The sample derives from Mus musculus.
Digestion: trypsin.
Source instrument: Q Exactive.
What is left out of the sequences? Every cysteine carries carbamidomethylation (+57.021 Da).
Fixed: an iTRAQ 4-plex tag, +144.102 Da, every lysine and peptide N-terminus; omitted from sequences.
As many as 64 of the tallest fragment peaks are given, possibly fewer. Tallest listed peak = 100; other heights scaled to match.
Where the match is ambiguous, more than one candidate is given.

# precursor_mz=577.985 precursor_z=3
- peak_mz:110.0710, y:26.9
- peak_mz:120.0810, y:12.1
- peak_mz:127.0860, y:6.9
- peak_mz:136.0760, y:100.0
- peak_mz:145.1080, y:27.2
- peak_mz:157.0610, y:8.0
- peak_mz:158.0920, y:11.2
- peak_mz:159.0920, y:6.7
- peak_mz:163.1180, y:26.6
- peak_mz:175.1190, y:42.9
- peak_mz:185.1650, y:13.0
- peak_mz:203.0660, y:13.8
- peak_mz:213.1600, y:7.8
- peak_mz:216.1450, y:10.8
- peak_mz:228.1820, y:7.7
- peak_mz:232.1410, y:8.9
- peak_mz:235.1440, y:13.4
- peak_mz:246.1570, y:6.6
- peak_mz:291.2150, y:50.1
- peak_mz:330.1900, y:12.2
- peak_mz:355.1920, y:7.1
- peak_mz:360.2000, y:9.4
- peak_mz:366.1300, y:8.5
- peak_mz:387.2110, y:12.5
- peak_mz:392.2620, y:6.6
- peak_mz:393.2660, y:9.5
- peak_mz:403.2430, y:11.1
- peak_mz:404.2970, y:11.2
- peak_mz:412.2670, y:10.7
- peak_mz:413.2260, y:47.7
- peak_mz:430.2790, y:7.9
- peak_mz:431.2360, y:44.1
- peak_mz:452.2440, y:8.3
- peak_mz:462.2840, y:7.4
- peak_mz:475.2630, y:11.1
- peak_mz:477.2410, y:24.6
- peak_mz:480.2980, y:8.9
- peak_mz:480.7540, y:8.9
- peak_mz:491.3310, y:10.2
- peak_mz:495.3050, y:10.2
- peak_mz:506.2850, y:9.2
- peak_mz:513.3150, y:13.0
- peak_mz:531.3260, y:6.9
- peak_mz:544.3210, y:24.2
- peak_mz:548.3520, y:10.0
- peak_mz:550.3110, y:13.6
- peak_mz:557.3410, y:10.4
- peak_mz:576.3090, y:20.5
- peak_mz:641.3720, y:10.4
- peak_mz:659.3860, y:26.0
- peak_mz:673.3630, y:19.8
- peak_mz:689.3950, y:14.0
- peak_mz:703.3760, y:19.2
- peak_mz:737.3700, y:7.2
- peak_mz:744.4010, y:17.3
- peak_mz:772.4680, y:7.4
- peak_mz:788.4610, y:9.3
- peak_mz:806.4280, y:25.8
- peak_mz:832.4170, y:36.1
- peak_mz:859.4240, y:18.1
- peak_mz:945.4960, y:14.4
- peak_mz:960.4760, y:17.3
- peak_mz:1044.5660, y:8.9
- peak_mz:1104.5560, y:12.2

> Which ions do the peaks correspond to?
y1 +R = 175.1190, y2 +G = 232.1410, y3 +Q = 360.2000, y4 +A = 431.2360, y5 +L = 544.3210, y6 +E = 673.3630, y7 +A = 744.4010, y8 +D = 859.4240, y9 +T = 960.4760, b1 +A = 216.1450, b3 +LT = 430.2790, b4 +T = 531.3260, b5 +Q = 659.3860, b6 +L = 772.4680, y1-NH3 = 158.0920, y4-H2O = 413.2260, b3-H2O = 412.2670, b4-H2O = 513.3150, b5-H2O = 641.3720, intact tag = 145.1080

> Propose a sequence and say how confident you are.
ALTTQLTDAELAQGR
Reliability: 0.99
Other contenders: nothing close

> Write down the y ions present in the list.
y1, y2, y3, y4, y5, y6, y7, y8 and y9.

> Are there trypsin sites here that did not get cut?
Missed sites: 0.

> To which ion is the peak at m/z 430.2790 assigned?
For m/z 430.2790, the assignment is b3: the first 3 residues (ALT), charge 1+.

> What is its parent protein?
NAD-dependent malic enzyme, mitochondrial (Me2, Q99KE1), residues 497 to 511.